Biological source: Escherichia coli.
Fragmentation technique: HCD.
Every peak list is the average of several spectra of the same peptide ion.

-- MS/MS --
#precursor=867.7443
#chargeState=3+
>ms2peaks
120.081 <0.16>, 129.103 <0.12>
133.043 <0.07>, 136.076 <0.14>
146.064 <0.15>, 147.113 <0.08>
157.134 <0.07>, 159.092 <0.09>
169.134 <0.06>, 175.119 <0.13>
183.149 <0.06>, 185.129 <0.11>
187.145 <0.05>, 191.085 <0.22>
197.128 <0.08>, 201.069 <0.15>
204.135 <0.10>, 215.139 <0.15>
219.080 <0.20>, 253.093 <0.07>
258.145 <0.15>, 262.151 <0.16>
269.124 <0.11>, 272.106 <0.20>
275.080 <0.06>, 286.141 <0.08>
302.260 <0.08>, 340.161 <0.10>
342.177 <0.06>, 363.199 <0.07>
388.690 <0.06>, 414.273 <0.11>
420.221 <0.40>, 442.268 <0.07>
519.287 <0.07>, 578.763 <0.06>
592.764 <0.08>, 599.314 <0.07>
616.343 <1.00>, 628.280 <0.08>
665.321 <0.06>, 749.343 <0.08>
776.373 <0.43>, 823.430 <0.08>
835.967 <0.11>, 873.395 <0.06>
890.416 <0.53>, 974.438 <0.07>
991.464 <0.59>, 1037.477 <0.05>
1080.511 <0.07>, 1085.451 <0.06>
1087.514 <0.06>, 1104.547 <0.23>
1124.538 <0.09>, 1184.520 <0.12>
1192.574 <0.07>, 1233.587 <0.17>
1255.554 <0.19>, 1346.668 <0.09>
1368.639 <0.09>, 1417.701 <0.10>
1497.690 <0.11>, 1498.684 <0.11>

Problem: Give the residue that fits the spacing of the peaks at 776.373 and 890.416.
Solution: The peaks are 114.043 apart, matching asparagine (N) with residue mass 114.043.

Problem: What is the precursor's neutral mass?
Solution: M = (m/z − 1.00728) × 3 = 2600.211 Da.

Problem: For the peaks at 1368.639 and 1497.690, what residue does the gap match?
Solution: Delta = 129.051; match: glutamate (E) (residue mass 129.043).

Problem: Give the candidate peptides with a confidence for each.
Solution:
1. MSAGAASAWHDVALELTNC[Carbamidomethyl]PVGTSR (secure, 99%)

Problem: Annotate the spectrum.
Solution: 133.043 -> imm C(cam), 157.134 -> internal AL-CO, 159.092 -> imm W, 169.134 -> internal PV-CO, 175.119 -> y1, 185.129 -> internal AL, 187.145 -> internal LT-CO, 191.085 -> a2, 197.128 -> internal PV, 201.069 -> b2-H2O, 215.139 -> internal LT, 219.080 -> b2, 253.093 -> internal HD, 258.145 -> internal VGT, 262.151 -> y2, 272.106 -> b3-H2O, 275.080 -> internal NC[Carbamidomethyl], 286.141 -> internal DVA, 363.199 -> y3, 388.690 -> y7(2+), 420.221 -> y4, 519.287 -> y5, 592.764 -> b12(2+), 599.314 -> y6-NH3, 616.343 -> y6, 628.280 -> b13(2+), 665.321 -> y12-NH3(2+), 749.343 -> b15(2+), 776.373 -> y7, 873.395 -> y8-NH3, 890.416 -> y8, 974.438 -> y9-NH3, 991.464 -> y9, 1085.451 -> b11, 1087.514 -> y10-NH3, 1104.547 -> y10, 1184.520 -> b12, 1233.587 -> y11, 1255.554 -> b13, 1346.668 -> y12, 1368.639 -> b14, 1417.701 -> y13, 1497.690 -> b15, 1498.684 -> b15 13C

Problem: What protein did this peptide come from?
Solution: Protein FimG (fimG, P08190), residues 59 to 83.

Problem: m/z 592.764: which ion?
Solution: Ion b12(2+) is the peak at m/z 592.764: the first 12 residues (MSAGAASAWHDV), charge 2+.

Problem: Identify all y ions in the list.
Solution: y1, y2, y3, y4, y5, y6, y7, y8, y9, y10, y11, y12 and y13.

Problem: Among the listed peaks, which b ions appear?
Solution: b2, b11, b12, b13, b14 and b15.